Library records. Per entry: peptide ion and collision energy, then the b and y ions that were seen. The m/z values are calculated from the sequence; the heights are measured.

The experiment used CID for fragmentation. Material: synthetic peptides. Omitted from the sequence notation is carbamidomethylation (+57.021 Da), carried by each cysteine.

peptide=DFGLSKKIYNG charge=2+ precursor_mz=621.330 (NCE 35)
[190.08, 30] "y2"
[263.10, 120] "b2"
[320.12, 240] "b3"
[353.15, 40] "y3"
[388.72, 10] "b7++"
[405.23, 80] "y7++"
[433.21, 70] "b4"
[445.26, 10] "b8++"
[461.77, 60] "y8++"
[466.23, 10] "y4"
[490.28, 370] "y9++"
[520.24, 50] "b5"
[526.79, 90] "b9++"
[563.82, 1000] "y10++"
[583.81, 120] "b10++"
[594.32, 80] "y5"
[648.34, 10] "b6"
[722.42, 90] "y6"
[776.43, 50] "b7"
[809.45, 330] "y7"
[889.51, 140] "b8"
[922.54, 50] "y8"
[979.56, 90] "y9"
[1052.58, 110] "b9"

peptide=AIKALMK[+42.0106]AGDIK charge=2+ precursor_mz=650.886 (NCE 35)
[260.20, 290] "y2"
[313.22, 60] "b3"
[375.22, 90] "y3"
[384.26, 190] "b4"
[399.75, 30] "b7++"
[402.72, 50] "y7++"
[432.25, 130] "y4"
[494.78, 20] "y9++"
[497.34, 190] "b5"
[503.28, 200] "y5"
[521.29, 50] "b10++"
[558.83, 1000] "y10++"
[577.83, 40] "b11++"
[615.37, 60] "y11++"
[628.39, 200] "b6"
[673.39, 250] "y6"
[798.49, 150] "b7"
[804.43, 480] "y7"
[869.53, 130] "b8"
[917.51, 600] "y8"
[926.55, 90] "b9"
[988.55, 740] "y9"
[1041.58, 800] "b10"
[1116.64, 110] "y10"
[1154.66, 370] "b11"

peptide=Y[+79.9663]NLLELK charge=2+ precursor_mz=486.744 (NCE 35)
[147.11, 160] "y1"
[251.67, 10] "y4++"
[260.20, 530] "y2"
[308.21, 30] "y5++"
[358.08, 610] "b2"
[365.23, 120] "y6++"
[389.24, 1000] "y3"
[471.16, 730] "b3"
[502.32, 700] "y4"
[584.25, 380] "b4"
[615.41, 800] "y5"
[713.29, 500] "b5"
[729.45, 130] "y6"
[826.37, 490] "b6"

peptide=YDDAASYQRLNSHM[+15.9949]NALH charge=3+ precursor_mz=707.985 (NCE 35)
[269.16, 11] "y2"
[279.10, 22] "b2"
[394.12, 144] "b3"
[413.19, 11] "y7++"
[454.24, 22] "y4"
[465.16, 56] "b4"
[470.21, 22] "y8++"
[526.75, 11] "y9++"
[536.20, 56] "b5"
[592.27, 11] "b10++"
[601.28, 44] "y5"
[604.80, 100] "y10++"
[623.23, 22] "b6"
[649.29, 33] "b11++"
[668.83, 133] "y11++"
[692.81, 111] "b12++"
[738.34, 56] "y6"
[750.36, 133] "y12++"
[761.34, 56] "b13++"
[786.29, 22] "b7"
[793.88, 778] "y13++"
[825.37, 78] "y7"
[829.40, 633] "y14++"
[834.86, 44] "b14++"
[864.92, 667] "y15++"
[891.88, 33] "b15++"
[914.35, 44] "b8"
[922.43, 367] "y16++"
[927.40, 211] "b16++"
[939.41, 56] "y8"
[979.94, 633] "y17++"
[983.94, 1000] "b17++"
[1052.49, 11] "y9"

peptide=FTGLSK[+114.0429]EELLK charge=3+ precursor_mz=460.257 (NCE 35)
[147.11, 30] "y1"
[249.12, 120] "b2"
[260.20, 30] "y2"
[373.28, 40] "y3"
[374.70, 20] "b6++"
[419.23, 20] "b4"
[437.26, 60] "y6++"
[439.22, 20] "b7++"
[480.77, 160] "y7++"
[502.32, 50] "y4"
[503.75, 20] "b8++"
[537.31, 70] "y8++"
[560.29, 30] "b9++"
[565.82, 1000] "y9++"
[616.35, 200] "y10++"
[616.83, 140] "b10++"
[631.37, 80] "y5"
[960.54, 10] "y7"

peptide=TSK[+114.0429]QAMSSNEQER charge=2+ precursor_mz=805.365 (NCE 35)
[304.16, 50] "y2"
[431.22, 180] "b3"
[432.22, 170] "y3"
[526.23, 10] "y9++"
[559.28, 140] "b4"
[561.26, 100] "y4"
[630.32, 180] "b5"
[653.79, 10] "b11++"
[675.31, 160] "y5"
[711.33, 730] "y11++"
[754.84, 60] "y12++"
[761.36, 370] "b6"
[762.34, 580] "y6"
[848.39, 120] "b7"
[849.37, 1000] "y7"
[935.43, 60] "b8"
[980.41, 570] "y8"
[1049.47, 20] "b9"
[1051.45, 570] "y9"
[1178.51, 60] "b10"
[1179.51, 380] "y10"
[1306.57, 50] "b11"
[1435.61, 60] "b12"

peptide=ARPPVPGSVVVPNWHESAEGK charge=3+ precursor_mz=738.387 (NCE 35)
[211.63, 20] "b4++"
[228.15, 20] "b2"
[333.18, 10] "y3"
[379.18, 20] "y7++"
[381.72, 40] "b8++"
[404.21, 10] "y4"
[422.25, 170] "b4"
[431.25, 250] "b9++"
[472.22, 60] "y8++"
[480.78, 360] "b10++"
[491.25, 60] "y5"
[521.32, 180] "b5"
[529.24, 30] "y9++"
[530.32, 340] "b11++"
[577.76, 1000] "y10++"
[578.85, 70] "b12++"
[618.37, 30] "b6"
[620.29, 90] "y6"
[627.30, 180] "y11++"
[635.87, 40] "b13++"
[675.39, 50] "b7"
[676.83, 90] "y12++"
[726.37, 220] "y13++"
[757.35, 130] "y7"
[762.43, 50] "b8"
[769.88, 30] "y14++"
[797.44, 110] "b15++"
[798.39, 30] "y15++"
[846.92, 50] "y16++"
[861.49, 320] "b9"
[896.45, 20] "y17++"
[905.47, 50] "b17++"
[940.99, 70] "b18++"
[943.43, 90] "y8"
[944.98, 40] "y18++"
[960.56, 340] "b10"
[993.51, 310] "y19++"
[1005.51, 310] "b19++"
[1034.02, 40] "b20++"
[1057.47, 70] "y9"
[1059.63, 550] "b11"
[1154.52, 1000] "y10"
[1156.68, 150] "b12"
[1253.59, 90] "y11"
[1270.73, 30] "b13"
[1352.66, 30] "y12"

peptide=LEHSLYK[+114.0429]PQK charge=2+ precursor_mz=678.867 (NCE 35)
[243.13, 10] "b2"
[372.22, 250] "y3"
[380.19, 90] "b3"
[445.76, 10] "y6++"
[467.22, 60] "b4"
[489.27, 10] "y7++"
[493.26, 20] "b7++"
[557.80, 1000] "y8++"
[580.31, 140] "b5"
[605.81, 80] "b9++"
[614.36, 210] "y4"
[622.33, 320] "y9++"
[743.37, 150] "b6"
[777.43, 360] "y5"
[890.51, 170] "y6"
[977.54, 300] "y7"
[985.51, 330] "b7"
[1114.60, 40] "y8"
[1210.62, 50] "b9"

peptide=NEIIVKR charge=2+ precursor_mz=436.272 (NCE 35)
[175.12, 113] "y1"
[244.09, 493] "b2"
[303.21, 99] "y2"
[314.73, 324] "y5++"
[357.18, 563] "b3"
[379.25, 141] "y6++"
[402.28, 366] "y3"
[470.26, 99] "b4"
[515.37, 1000] "y4"
[569.33, 42] "b5"
[628.45, 986] "y5"
[757.49, 14] "y6"

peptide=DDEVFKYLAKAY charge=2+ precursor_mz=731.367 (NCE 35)
[231.06, 160] "b2"
[253.12, 140] "y2"
[360.10, 570] "b3"
[381.21, 240] "y3"
[428.75, 10] "y7++"
[452.25, 220] "y4"
[459.17, 350] "b4"
[502.28, 60] "y8++"
[551.82, 230] "y9++"
[565.33, 130] "y5"
[605.31, 70] "b10++"
[606.24, 230] "b5"
[616.34, 820] "y10++"
[640.83, 1000] "b11++"
[673.85, 710] "y11++"
[734.34, 20] "b6"
[856.49, 310] "y7"
[897.40, 180] "b7"
[1003.56, 630] "y8"
[1010.48, 420] "b8"
[1081.52, 810] "b9"
[1102.63, 100] "y9"
[1209.61, 360] "b10"
[1231.67, 20] "y10"
[1280.65, 20] "b11"

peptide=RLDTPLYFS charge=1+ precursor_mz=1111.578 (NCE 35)
[385.22, 860] "b3"
[486.27, 240] "b4"
[583.32, 20] "b5"
[626.32, 70] "y5"
[696.40, 70] "b6"
[727.37, 30] "y6"
[842.39, 130] "y7"
[859.47, 230] "b7"
[1006.54, 1000] "b8"

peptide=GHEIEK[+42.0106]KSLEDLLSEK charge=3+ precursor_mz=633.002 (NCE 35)
[195.09, 110] "b2"
[276.16, 10] "y2"
[324.13, 130] "b3"
[363.19, 80] "y3"
[432.73, 30] "b7++"
[437.21, 50] "b4"
[476.27, 100] "y4"
[517.27, 20] "y9++"
[532.79, 60] "b9++"
[566.26, 130] "b5"
[581.32, 60] "y10++"
[589.36, 150] "y5"
[597.31, 80] "b10++"
[654.83, 120] "b11++"
[666.37, 360] "y11++"
[704.38, 150] "y6"
[711.37, 70] "b12++"
[730.90, 80] "y12++"
[736.36, 230] "b6"
[767.91, 90] "b13++"
[787.44, 430] "y13++"
[811.43, 20] "b14++"
[833.43, 230] "y7"
[851.96, 1000] "y14++"
[864.46, 70] "b7"
[875.95, 40] "b15++"
[946.51, 120] "y8"
[951.49, 10] "b8"
[1033.54, 220] "y9"
[1064.57, 10] "b9"
[1161.64, 30] "y10"

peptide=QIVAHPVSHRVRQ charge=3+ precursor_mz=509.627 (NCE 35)
[242.15, 20] "b2"
[323.69, 40] "b6++"
[373.22, 90] "b7++"
[391.72, 20] "y6++"
[441.26, 20] "y7++"
[489.78, 690] "y8++"
[549.31, 20] "b5"
[558.35, 370] "y4"
[593.83, 230] "y10++"
[643.37, 1000] "y11++"
[690.90, 10] "b12++"

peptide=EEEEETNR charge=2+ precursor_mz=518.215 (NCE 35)
[175.12, 94] "y1"
[259.09, 292] "b2"
[260.13, 62] "y4++"
[289.16, 323] "y2"
[324.65, 52] "y5++"
[388.14, 146] "b3"
[389.17, 281] "y6++"
[390.21, 1000] "y3"
[519.25, 21] "y4"
[646.22, 42] "b5"
[648.29, 302] "y5"
[777.34, 188] "y6"
[861.31, 21] "b7"